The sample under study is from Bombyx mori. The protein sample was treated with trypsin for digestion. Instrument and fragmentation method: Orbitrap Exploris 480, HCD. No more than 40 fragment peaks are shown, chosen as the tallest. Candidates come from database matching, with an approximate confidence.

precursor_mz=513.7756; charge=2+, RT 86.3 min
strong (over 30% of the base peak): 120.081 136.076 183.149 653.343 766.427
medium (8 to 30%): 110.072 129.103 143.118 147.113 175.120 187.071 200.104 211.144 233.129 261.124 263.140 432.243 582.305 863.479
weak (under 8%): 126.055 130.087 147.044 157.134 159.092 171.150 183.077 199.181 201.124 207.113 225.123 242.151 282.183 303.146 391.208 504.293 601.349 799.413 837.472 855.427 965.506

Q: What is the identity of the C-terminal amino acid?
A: F, phenylalanine.

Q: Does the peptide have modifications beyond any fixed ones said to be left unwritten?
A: Negative.

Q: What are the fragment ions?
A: immonium F (120.081), immonium Y (136.076), int. PL-CO (183.149), int. PL (211.144), a2 (233.129), b2 (261.124), y2 (263.140), int. PLA (282.183), int. AYR (391.208), y7++ (432.243), int. LAYR (504.293), y4 (582.305), int. PLAYR (601.349), y5 (653.343), y6 (766.427), y7 (863.479)

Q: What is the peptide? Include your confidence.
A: {"YPLAYRPF": "99%"}

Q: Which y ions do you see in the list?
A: y2, y4, y5, y6 and y7.